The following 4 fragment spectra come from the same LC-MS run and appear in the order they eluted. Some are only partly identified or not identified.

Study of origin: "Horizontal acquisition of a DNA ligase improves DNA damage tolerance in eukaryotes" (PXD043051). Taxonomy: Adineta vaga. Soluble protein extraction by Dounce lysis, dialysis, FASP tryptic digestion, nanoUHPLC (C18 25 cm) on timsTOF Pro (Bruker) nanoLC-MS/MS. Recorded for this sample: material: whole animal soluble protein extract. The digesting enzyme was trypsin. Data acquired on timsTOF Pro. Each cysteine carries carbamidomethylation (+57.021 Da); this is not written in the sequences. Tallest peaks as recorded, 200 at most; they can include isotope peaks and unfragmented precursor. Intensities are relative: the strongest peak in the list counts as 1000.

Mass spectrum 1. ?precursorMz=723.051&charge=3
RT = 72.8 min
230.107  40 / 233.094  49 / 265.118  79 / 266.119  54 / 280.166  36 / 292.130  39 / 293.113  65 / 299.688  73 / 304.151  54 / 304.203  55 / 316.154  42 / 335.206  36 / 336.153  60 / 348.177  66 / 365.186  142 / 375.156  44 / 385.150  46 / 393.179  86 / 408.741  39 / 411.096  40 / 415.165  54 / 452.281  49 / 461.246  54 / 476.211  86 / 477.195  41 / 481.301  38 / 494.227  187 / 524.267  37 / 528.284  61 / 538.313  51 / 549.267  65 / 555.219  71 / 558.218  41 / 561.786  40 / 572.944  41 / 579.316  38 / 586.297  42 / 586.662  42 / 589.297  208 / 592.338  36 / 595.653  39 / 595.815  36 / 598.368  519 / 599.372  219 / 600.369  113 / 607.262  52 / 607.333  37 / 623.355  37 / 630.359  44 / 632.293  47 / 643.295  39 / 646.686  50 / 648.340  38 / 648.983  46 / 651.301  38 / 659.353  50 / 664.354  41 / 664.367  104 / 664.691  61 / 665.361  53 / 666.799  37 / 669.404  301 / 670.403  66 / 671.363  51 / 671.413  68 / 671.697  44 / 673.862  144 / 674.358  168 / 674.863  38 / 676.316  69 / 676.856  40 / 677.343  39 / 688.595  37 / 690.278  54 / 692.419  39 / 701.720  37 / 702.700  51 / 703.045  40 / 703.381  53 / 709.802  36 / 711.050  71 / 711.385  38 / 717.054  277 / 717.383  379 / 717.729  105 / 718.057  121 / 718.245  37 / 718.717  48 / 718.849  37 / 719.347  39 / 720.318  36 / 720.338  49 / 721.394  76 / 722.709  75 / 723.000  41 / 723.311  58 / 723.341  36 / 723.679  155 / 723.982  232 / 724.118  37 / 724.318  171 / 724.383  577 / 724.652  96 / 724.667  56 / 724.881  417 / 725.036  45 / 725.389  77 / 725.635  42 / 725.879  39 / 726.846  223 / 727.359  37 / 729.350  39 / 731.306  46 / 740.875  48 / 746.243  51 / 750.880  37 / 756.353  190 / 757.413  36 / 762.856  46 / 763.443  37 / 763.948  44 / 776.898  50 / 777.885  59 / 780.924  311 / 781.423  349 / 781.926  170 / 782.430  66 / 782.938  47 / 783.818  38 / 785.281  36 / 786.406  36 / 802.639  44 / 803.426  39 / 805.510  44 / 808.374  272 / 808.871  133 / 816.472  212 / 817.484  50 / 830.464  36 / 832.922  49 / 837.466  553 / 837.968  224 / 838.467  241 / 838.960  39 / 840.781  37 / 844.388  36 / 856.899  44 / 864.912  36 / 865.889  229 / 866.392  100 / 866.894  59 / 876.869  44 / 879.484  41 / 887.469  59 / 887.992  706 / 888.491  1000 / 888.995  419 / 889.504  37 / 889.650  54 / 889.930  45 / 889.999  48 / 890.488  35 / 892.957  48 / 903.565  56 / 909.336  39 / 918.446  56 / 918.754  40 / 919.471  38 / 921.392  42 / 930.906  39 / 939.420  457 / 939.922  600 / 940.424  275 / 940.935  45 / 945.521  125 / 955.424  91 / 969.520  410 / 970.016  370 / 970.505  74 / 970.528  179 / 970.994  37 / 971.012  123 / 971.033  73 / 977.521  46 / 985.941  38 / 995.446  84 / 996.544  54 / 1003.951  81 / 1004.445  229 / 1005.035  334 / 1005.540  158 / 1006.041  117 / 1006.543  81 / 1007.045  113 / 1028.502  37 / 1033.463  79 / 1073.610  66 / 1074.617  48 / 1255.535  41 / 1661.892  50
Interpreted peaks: none
Putative IDs: not identified

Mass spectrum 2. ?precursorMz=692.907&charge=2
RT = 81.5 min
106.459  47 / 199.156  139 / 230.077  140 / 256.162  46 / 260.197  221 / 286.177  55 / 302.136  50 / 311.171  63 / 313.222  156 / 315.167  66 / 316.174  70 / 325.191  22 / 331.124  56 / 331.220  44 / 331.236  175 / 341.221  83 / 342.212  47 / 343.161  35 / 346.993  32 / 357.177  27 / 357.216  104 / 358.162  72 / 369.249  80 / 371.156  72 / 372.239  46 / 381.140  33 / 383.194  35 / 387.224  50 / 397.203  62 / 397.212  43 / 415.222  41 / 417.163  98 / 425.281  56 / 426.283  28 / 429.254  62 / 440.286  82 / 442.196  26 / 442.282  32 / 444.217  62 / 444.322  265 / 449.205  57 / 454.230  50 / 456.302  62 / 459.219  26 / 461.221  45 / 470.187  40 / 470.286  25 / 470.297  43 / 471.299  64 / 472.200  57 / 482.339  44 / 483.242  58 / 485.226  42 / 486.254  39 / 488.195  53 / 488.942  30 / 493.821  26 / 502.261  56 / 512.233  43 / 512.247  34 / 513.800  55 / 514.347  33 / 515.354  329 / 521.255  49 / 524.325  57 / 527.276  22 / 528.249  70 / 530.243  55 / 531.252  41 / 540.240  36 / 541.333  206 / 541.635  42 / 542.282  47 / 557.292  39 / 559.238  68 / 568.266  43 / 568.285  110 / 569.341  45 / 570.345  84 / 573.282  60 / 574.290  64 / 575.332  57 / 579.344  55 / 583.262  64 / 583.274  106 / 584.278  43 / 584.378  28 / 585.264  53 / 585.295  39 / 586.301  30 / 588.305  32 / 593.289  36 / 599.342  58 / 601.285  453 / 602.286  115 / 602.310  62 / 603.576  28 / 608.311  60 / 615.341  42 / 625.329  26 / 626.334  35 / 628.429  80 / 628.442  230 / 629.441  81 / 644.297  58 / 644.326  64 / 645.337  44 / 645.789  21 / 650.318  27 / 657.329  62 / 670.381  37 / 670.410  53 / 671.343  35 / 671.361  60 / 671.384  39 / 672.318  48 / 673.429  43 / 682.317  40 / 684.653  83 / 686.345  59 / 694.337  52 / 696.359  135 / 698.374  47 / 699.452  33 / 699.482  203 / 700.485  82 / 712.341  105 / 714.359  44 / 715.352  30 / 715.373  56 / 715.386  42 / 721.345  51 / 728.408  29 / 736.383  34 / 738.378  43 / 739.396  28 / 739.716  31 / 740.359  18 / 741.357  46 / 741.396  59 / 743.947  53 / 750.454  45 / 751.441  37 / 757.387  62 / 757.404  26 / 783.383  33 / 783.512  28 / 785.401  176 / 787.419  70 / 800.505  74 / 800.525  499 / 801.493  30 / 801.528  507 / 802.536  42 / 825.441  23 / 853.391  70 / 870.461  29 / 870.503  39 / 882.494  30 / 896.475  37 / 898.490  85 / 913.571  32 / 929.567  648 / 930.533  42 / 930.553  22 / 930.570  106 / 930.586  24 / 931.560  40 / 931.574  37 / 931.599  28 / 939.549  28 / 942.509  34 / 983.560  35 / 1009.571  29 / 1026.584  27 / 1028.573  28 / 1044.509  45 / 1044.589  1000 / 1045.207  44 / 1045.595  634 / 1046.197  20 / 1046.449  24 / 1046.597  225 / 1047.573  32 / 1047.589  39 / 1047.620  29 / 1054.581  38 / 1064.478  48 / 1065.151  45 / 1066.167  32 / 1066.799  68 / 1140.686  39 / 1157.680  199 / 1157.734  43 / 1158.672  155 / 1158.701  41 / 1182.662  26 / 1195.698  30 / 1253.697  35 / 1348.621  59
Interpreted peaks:
ion	m/z
y2+ +LK	260.20
y3+ +A	331.24
y4+ +I	444.32
y5+ +A	515.35
y6+ +L	628.44
y7+ +A	699.48
y9+ +E[Methyl]S	929.57
y10+ +D	1044.59
y11+ +I	1157.68
y11++	579.34
b4+	341.22
b7+ +DE[Methyl]S	686.35
b8+ +A	757.39
b9+ +L	870.46
b11+ +AI	1054.58
y3-H2O+	313.22
y10-H2O+	1026.58
y10-H2O++	513.80
y11-H2O++	570.35
E[Methyl]SA internal	302.14
ALAI internal	369.25
E[Methyl]SAL internal	415.22
DE[Methyl]SA internal	417.16
y6+ isotope	629.44
y7+ isotope	700.49
y9+ isotope	930.57
y9+ 2nd isotope	931.57
y10+ isotope	1045.60
y10+ 2nd isotope	1046.60
Putative IDs:
1. GGLIDE[Methyl]SALAIALK, doubtful, 35%

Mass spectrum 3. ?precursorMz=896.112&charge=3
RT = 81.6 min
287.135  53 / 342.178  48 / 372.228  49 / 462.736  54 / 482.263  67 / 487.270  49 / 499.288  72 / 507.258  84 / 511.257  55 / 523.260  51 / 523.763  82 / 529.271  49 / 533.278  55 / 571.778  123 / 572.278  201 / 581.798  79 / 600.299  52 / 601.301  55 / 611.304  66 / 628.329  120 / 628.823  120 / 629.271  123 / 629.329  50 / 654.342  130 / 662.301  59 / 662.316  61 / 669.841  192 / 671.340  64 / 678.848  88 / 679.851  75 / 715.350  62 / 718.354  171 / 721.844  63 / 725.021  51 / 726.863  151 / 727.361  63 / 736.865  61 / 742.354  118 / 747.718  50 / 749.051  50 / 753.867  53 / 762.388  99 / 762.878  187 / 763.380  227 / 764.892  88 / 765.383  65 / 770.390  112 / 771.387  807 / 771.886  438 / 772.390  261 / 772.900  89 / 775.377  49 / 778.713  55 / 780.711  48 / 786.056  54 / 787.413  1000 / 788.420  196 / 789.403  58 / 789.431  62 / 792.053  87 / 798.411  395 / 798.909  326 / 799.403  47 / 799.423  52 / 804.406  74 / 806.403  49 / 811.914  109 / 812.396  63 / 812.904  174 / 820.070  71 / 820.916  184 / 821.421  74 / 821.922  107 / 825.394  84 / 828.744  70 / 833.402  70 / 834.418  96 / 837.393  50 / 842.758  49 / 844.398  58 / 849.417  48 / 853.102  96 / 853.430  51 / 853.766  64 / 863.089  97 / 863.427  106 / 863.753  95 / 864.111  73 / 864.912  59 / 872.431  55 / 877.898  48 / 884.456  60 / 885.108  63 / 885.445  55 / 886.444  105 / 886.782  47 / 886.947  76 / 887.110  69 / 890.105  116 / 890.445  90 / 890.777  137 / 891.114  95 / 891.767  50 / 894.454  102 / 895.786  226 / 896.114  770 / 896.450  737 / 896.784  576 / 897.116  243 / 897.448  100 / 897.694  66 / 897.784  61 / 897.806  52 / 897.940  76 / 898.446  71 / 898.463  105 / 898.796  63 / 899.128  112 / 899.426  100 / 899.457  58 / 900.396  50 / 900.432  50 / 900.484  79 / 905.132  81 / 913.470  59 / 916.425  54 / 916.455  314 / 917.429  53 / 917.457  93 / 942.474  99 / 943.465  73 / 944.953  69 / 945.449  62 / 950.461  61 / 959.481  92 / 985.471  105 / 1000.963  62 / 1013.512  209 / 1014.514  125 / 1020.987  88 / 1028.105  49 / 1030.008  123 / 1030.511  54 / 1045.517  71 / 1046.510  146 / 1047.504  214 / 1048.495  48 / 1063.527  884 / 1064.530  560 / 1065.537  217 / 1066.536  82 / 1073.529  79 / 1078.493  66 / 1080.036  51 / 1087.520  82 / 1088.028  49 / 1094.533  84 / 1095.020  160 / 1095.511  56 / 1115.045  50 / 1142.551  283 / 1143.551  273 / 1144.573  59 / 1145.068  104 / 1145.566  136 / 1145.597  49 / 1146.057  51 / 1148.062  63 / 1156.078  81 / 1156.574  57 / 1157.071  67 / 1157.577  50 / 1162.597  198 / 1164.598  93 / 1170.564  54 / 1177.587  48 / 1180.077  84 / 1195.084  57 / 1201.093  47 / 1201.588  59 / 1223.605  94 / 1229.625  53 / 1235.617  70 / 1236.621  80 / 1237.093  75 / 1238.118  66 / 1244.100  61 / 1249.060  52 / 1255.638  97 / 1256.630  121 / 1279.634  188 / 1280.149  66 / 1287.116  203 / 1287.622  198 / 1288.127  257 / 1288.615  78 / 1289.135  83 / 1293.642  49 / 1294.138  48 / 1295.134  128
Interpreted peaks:
ion	m/z
y7+	787.41
y8+ +E	916.46
y9+ +F	1063.53
y10+ +V	1162.60
y10++	581.80
y21+++	772.39
y23+++ +YH	872.43
b5+	629.27
b6+ +L	742.35
b8+ +TV	942.47
b9+ +A	1013.51
b9++	507.26
b10+ +E	1142.55
b10++	571.78
b11+ +I	1255.64
b11++	628.33
b12++ +T	678.85
b14++ +N[Ammonia-loss]A	762.88
b15++ +V	812.40
b17++ +FE	950.46
y4-H2O+	487.27
y7-NH3+	770.39
y8-H2O+	898.46
y8-NH3+	899.43
y9-H2O+	1045.52
y9-NH3+	1046.51
y9-H2O++	523.26
y9-NH3++	523.76
y10-H2O+	1144.57
y17-H2O++	913.47
b7-H2O+	825.39
b8-H2O++	462.74
b12-H2O++	669.84
b13-H2O++	718.35
b14-H2O++	753.87
prec-H2O+++	890.11
prec+++	896.11
b14++ isotope	763.38
y7+ isotope	788.42
prec-H2O+++ isotope	890.45
prec-H2O+++ 2nd isotope	890.78
prec-H2O+++ 3rd isotope	891.11
prec+++ isotope	896.45
prec+++ 2nd isotope	896.78
prec+++ 3rd isotope	897.12
y8-NH3+ isotope	900.43
y8+ isotope	917.46
b9+ isotope	1014.51
y9+ isotope	1064.53
y9+ 2nd isotope	1065.54
y9+ 3rd isotope	1066.54
b10+ isotope	1143.55
b11+ isotope	1256.63
Putative IDs:
1. AYHEQLTVAEITN[Ammonia-loss]AVFEPANQMVK, tentative, 40%

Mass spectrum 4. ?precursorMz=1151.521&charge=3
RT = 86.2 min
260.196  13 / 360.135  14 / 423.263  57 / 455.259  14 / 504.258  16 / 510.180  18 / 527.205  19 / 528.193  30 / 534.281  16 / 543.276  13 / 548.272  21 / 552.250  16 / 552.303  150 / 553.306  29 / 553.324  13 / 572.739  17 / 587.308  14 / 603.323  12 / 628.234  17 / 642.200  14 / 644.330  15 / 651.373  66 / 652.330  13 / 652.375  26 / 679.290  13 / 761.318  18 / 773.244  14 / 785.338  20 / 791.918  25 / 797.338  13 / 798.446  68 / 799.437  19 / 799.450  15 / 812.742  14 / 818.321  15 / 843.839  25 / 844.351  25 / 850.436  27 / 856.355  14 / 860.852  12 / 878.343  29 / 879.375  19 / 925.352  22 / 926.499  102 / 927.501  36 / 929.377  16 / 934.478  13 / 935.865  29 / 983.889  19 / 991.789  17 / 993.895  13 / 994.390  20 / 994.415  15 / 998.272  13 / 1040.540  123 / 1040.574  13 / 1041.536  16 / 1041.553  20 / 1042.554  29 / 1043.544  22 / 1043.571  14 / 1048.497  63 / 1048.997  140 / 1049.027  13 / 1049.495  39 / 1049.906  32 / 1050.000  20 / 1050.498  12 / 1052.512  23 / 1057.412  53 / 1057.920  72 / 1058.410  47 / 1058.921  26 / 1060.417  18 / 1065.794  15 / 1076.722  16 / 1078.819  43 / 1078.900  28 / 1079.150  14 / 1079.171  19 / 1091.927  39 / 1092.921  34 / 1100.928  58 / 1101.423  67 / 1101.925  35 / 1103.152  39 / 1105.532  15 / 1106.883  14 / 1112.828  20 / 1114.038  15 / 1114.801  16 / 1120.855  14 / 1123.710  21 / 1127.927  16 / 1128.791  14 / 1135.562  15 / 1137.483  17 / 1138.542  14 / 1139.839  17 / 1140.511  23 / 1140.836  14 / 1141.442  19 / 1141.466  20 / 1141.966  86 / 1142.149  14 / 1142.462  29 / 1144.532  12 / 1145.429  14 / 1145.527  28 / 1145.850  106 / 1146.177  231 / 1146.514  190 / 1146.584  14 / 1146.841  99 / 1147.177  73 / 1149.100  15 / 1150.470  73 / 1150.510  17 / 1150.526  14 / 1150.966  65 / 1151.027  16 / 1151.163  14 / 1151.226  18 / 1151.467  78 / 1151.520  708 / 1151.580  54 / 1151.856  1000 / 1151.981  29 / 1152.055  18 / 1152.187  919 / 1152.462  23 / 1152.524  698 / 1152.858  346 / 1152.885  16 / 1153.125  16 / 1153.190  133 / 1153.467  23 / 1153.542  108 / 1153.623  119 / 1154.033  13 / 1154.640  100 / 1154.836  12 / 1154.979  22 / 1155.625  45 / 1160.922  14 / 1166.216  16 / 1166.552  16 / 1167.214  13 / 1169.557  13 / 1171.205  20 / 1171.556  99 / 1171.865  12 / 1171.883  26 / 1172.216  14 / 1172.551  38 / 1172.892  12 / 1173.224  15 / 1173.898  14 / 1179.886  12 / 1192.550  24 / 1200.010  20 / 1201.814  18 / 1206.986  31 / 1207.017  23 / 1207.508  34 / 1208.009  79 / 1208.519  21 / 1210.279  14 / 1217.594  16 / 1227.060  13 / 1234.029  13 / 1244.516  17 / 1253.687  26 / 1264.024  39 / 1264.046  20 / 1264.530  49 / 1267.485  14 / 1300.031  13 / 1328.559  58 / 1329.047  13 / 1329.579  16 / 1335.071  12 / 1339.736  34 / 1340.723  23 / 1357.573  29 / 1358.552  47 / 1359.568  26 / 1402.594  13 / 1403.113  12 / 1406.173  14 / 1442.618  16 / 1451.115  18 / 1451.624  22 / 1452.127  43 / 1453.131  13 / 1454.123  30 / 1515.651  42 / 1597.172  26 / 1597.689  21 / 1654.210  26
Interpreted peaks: none
Putative IDs: not identified